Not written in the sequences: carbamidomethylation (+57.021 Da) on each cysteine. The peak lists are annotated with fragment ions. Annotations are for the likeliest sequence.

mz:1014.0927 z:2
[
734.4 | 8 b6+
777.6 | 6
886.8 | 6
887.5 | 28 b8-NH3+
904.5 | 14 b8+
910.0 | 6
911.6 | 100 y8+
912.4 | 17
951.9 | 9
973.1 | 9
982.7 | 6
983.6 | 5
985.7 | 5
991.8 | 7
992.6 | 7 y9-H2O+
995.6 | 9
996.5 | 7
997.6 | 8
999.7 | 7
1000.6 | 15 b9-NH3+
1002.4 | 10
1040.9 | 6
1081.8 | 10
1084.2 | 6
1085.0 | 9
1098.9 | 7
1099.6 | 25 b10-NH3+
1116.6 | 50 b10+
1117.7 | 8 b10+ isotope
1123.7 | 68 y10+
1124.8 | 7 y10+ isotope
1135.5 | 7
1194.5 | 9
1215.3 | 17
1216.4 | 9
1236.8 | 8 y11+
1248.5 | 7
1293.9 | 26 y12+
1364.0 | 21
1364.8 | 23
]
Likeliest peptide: DYVLNEGILVPLLQLLSK - tentative
Precursor neutral mass: 2026.171 Da

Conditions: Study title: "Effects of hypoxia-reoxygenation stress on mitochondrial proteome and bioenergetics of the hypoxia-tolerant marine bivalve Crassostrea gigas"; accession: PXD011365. The sample analysed here came from Magallana gigas. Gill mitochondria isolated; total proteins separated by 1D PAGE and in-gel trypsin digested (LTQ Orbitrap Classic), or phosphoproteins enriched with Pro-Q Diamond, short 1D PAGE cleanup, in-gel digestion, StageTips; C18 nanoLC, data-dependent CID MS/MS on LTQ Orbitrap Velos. Conditions of this sample: material: gill mitochondria; extract: phosphoprotein-enriched mitochondrial proteins. Cleaved with trypsin. Expect fragment mass errors of up to 0.5 m/z.